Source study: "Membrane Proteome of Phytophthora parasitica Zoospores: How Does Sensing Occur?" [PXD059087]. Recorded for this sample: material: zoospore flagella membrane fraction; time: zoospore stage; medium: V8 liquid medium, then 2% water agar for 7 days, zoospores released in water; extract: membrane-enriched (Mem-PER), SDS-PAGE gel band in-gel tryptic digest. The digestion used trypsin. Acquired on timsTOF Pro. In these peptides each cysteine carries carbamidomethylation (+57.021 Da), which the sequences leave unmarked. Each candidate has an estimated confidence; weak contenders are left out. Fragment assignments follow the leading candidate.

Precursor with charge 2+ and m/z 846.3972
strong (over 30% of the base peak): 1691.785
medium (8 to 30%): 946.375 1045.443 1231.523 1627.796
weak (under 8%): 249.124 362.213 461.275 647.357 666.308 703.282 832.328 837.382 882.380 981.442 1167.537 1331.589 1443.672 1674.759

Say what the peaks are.
249.124 b2
362.213 b3
461.275 b4
647.357 b5
703.282 y5
832.328 y6
837.382 p-H2O(2+)
946.375 y7
981.442 y8-CH4SO
1045.443 y8
1231.523 y9
1443.672 y11
1691.785 p

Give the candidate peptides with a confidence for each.
TFLVWVNEEDHM[Oxidation]R - 99%